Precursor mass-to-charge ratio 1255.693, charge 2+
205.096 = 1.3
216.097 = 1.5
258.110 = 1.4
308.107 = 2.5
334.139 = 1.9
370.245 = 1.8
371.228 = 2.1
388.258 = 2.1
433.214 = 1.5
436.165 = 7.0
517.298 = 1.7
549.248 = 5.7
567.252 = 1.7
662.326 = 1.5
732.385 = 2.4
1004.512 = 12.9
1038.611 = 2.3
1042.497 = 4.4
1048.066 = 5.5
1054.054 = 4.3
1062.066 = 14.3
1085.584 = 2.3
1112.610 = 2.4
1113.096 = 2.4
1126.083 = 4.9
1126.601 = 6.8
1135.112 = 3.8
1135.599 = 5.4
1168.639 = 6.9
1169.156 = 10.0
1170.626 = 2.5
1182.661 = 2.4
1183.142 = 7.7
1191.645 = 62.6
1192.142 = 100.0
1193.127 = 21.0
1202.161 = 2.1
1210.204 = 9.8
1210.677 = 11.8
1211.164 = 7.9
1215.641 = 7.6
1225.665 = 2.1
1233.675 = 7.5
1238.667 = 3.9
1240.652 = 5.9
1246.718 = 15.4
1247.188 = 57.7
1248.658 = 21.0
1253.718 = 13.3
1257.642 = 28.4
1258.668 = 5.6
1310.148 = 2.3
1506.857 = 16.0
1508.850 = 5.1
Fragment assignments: {"388.258": "y3 +QIK", "517.298": "y4 +E", "732.385": "y6 +SQ", "1253.718": "y11", "1506.857": "y13 +PR", "308.107": "b2 +FC[Carbamidomethyl]", "436.165": "b3 +Q", "549.248": "b4 +L", "662.326": "b5 +L", "1004.512": "b7 +WR", "1257.642": "b9 +PR", "1062.066": "b17++", "1126.083": "b18++ +Q", "370.245": "y3-H2O", "371.228": "y3-NH3", "1240.652": "b9-NH3", "1247.188": "precursor-NH3++"}
Call: FC[Carbamidomethyl]QLLWRPRPPTLLSQEQIK
Posterior probability: 0.99
Alternatives: none
Explained intensity: 33%
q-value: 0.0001
Taxon: Homo sapiens
Precursor neutral mass: 2509.371 Da

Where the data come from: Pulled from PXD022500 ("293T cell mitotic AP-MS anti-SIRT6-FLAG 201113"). Sampled organism(s): Homo sapiens. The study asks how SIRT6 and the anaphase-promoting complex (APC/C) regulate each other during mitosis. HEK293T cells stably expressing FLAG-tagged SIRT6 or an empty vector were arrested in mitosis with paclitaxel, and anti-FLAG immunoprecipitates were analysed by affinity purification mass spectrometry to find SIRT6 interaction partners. Sample details: strain: HEK293T; material: cells; treatment: paclitaxel (mitotic arrest); time: mitosis; medium: DMEM with 10% fetal bovine serum; extract: anti-FLAG immunoprecipitation, in-gel digest. Proteolysis: trypsin. Mass spectrometer Q Exactive HF, fragmentation HCD.